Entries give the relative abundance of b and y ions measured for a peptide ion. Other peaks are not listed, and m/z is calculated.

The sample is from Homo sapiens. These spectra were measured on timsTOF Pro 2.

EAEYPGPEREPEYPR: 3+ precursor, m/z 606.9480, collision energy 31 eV
330.130=33% = b3
331.169=34% = y5²⁺
435.235=17% = y3
473.741=24% = y7²⁺
493.193=18% = b4
538.262=3% = y8²⁺
564.278=12% = y4
586.788=45% = y9²⁺
615.299=42% = y10²⁺
661.330=16% = y5
663.826=100% = y11²⁺
745.357=19% = y12²⁺
790.373=16% = y6
809.878=21% = y13²⁺
1255.559=12% = b11

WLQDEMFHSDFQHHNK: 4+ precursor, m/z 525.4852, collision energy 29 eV
261.156=31% = y2
300.171=38% = b2
398.215=36% = y3
405.704=59% = y6²⁺
428.229=100% = b3
506.733=45% = y8²⁺
535.274=60% = y4
575.263=79% = y9²⁺
648.797=45% = y10²⁺
663.332=21% = y5
672.299=26% = b5
714.317=28% = y11²⁺
836.352=42% = y13²⁺
900.381=36% = y14²⁺
925.427=20% = y7
1012.460=28% = y8
1149.518=53% = y9

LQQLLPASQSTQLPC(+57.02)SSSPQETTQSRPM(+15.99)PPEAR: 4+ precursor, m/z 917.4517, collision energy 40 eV
242.150=35% = b2
246.156=78% = y2
483.293=69% = b4
596.377=100% = b5
693.429=46% = b6
870.920=85% = y15²⁺
957.952=81% = y17²⁺
1056.526=7% = y9
1130.010=66% = y20²⁺
1186.552=46% = y21²⁺

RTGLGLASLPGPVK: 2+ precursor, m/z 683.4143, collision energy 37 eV
246.181=18% = y2
343.234=19% = y3
400.255=27% = y4
428.262=11% = b4
485.283=25% = b5
497.308=100% = y5
598.367=20% = b6
610.392=25% = y6
669.404=32% = b7
697.424=14% = y7
756.436=27% = b8
869.520=51% = b9
881.545=13% = y9
966.573=23% = b10
1023.595=13% = b11
1108.672=15% = y12

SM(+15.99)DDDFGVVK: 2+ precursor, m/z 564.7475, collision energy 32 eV
350.102=99% = b3
402.271=44% = y4
465.129=59% = b4
549.340=30% = y5
580.156=68% = b5
664.366=48% = y6
727.224=52% = b6
779.393=65% = y7
894.420=100% = y8

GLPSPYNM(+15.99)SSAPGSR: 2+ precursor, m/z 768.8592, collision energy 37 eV
262.151=53% = y2
355.198=97% = b4
416.225=65% = y4
487.262=100% = y5
574.294=80% = y6
615.314=82% = b6
661.326=100% = y7
729.357=79% = b7
808.362=24% = y8
922.405=63% = y9
963.424=72% = b9
1366.606=44% = y13

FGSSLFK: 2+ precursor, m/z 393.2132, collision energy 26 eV
294.181=36% = y2
407.265=28% = y3
492.245=2% = b5
494.297=23% = y4
581.329=30% = y5
638.351=100% = y6

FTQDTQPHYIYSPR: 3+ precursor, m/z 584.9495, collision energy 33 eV
249.123=28% = b2
272.172=20% = y2
359.204=51% = y3
468.240=64% = y7²⁺
516.767=39% = y8²⁺
522.267=64% = y4
631.320=42% = y10²⁺
635.351=53% = y5
688.833=54% = y11²⁺
721.315=17% = b6
752.863=83% = y12²⁺
798.414=100% = y6
803.386=48% = y13²⁺
818.368=19% = b7
935.473=28% = y7
1032.526=75% = y8
1160.585=17% = y9
1261.632=17% = y10

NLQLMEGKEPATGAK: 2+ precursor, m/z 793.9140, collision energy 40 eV
275.171=38% = y3
356.193=47% = b3
469.277=100% = b4
544.309=69% = y6
600.317=60% = b5
673.352=62% = y7
729.360=59% = b6
786.381=45% = b7
801.446=54% = y8
858.468=86% = y9
914.476=46% = b8
987.511=91% = y10
1043.519=70% = b9
1118.551=59% = y11
1231.635=59% = y12

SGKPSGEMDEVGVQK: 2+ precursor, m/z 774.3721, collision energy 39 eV
514.262=73% = b6
643.305=46% = b7
774.345=72% = b8
774.399=100% = y7
905.440=95% = y8
1403.683=57% = y13

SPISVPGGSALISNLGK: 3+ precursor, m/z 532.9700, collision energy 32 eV
385.208=40% = b4
431.261=27% = y4
484.277=60% = b5
518.293=100% = y5
631.377=43% = y6
638.351=8% = b7
695.372=20% = b8
744.461=27% = y7
782.404=9% = b9
815.499=35% = y8
853.441=22% = b10
1113.626=31% = y12

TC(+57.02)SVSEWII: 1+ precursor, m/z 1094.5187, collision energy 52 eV
262.086=100% = b2
349.118=51% = b3
431.265=51% = y3
448.186=51% = b4
535.218=54% = b5
560.308=43% = y4
647.340=37% = y5
664.261=51% = b6
746.408=42% = y6
833.440=21% = y7
850.340=53% = b7
963.424=61% = b8

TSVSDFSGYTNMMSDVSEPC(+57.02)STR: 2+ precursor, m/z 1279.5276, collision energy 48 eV
620.282=100% = y5
637.283=46% = b6
749.325=58% = y6
781.336=82% = b8
836.357=44% = y7

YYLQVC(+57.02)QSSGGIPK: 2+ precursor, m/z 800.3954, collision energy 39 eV
244.166=91% = y2
327.134=98% = b2
440.218=45% = b3
471.293=98% = y5
558.325=54% = y6
568.277=44% = b4
645.357=42% = y7
667.345=35% = b5
773.415=34% = y8
827.376=65% = b6
933.446=100% = y9
1032.514=31% = y10
1160.573=49% = y11